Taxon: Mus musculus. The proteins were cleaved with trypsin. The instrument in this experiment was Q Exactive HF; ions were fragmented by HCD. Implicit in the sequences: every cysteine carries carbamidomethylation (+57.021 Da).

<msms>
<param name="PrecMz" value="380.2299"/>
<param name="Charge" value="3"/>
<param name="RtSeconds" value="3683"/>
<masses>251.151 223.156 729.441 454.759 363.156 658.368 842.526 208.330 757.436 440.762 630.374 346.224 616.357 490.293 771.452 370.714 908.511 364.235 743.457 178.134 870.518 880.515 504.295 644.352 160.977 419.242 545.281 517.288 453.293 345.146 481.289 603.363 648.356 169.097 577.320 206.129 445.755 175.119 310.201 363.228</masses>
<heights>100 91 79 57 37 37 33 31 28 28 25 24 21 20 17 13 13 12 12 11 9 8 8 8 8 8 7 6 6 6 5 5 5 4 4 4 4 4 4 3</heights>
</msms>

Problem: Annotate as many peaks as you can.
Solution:
251.151: b2
364.235: b3
370.714: b6++
419.242: b7++
908.511: b8
454.759: b8++
504.295: b9++
346.224: b3-H2O
445.755: b8-H2O++
223.156: a2
880.515: a8
169.097: int PA

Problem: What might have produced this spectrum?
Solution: HLLYGRPAVL [very strong, 99%]